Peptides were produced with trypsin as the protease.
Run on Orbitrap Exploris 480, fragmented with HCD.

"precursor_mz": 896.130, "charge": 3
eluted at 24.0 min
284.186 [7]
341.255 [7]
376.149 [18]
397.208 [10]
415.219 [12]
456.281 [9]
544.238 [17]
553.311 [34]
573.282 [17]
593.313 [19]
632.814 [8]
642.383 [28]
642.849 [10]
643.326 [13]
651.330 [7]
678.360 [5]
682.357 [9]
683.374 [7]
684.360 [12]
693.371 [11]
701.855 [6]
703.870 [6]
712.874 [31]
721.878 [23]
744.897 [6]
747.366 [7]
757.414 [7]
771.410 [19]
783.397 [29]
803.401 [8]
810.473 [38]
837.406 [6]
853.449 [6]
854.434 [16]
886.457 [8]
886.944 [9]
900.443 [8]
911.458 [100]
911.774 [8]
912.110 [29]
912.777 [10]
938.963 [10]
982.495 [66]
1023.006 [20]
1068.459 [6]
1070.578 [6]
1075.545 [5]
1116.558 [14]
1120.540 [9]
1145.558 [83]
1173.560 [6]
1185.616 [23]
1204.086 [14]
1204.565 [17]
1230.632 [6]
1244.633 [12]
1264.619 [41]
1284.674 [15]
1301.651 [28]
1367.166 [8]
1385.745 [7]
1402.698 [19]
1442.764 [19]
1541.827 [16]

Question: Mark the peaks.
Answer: 911.458 y9, 1145.558 y11, 982.495 y10, 810.473 b8, 553.311 y5, 712.874 b14-H2O++, 783.397 y7, 1301.651 y13, 642.383 b6, 721.878 b14++, 1185.616 b11, 1023.006 y20++, 1442.764 b14, 771.410 b15++, 1402.698 y14, 593.313 b11++, 376.149 int(PYD), 544.238 int(PAPYD), 573.282 y11++, 1541.827 b15, 854.434 y8, 1284.674 b12, 684.360 b13-H2O++, 415.219 int(VLN(+0.98)S), 1244.633 y12, 693.371 b13++, 642.849 b12++, 938.963 y18++, 456.281 b4, 682.357 y6, 341.255 b3, 651.330 y13++, 1385.745 b13, 1173.560 y23++, 701.855 y14++, 1070.578 b10, 837.406 y8-NH3

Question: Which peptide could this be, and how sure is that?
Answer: KVLN(+0.98)SVPAPYDVTGVYAGATEPTHAK (confident, 98%)